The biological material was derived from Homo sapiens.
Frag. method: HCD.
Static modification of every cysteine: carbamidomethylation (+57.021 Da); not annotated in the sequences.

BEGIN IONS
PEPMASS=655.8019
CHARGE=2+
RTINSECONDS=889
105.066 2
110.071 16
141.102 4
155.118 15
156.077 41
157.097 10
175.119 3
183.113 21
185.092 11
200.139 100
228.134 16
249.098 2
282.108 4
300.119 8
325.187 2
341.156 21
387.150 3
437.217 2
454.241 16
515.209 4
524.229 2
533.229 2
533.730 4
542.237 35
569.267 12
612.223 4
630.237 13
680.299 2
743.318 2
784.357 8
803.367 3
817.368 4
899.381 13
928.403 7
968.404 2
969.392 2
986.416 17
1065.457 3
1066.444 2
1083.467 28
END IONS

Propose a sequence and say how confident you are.
NLPSDSQDLGQH - 99%

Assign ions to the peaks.
H immonium (110.07); y1 (156.08); int(PS-CO) (157.10); int(PS) (185.09); a2 (200.14); b2 (228.13); int(PSD-H2O) (282.11); int(PSD) (300.12); b3 (325.19); y3 (341.16); int(PSDS) (387.15); y4-NH3 (437.22); y4 (454.24); int(PSDSQ) (515.21); y10-H2O++ (533.23); y10-NH3++ (533.73); y10++ (542.24); y5 (569.27); int(PSDSQD) (630.24); y6-NH3 (680.30); y7 (784.36); y8 (899.38); y9-H2O (968.40); y9-NH3 (969.39); y9 (986.42); y10-H2O (1065.46); y10-NH3 (1066.44); y10 (1083.47)

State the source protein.
Serglycin (SRGN, P10124), residues 139 to 150.